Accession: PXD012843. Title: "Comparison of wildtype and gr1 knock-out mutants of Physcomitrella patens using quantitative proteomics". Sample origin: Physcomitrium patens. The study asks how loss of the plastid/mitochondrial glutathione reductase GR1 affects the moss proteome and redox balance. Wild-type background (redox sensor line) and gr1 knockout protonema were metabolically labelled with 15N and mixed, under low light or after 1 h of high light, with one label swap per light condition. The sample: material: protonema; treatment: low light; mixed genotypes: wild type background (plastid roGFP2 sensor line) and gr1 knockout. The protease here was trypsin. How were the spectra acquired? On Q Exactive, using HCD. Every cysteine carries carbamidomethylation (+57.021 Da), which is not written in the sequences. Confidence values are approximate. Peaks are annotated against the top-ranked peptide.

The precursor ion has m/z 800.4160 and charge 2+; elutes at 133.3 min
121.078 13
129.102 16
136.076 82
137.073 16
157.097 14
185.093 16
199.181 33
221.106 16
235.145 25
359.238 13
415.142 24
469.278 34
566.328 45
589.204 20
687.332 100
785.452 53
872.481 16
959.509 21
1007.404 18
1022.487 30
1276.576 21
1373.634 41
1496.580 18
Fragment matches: 157.10 int. PS-CO; 185.09 int. PS; 199.18 a2+; 359.24 y3+; 415.14 int. PSDD; 589.20 int. PSDDSS; 687.33 y13++; 785.45 y7+; 872.48 y8+; 959.51 y9+; 1276.58 y12+; 1373.63 y13+
Top candidate: LIPSDDSSPELSALR
Certainty: 0.90
Modifications: none; Chemical formula: C68H114N18O26; Error: +1.4 ppm; Share of listed intensity explained: 54%; Bonds covered: 6 of 14; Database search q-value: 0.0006; Protein's organism: Physcomitrium patens; Measured neutral mass: 1598.817 Da; Order taken from the database: S4-D6, P9-S12, A13-R15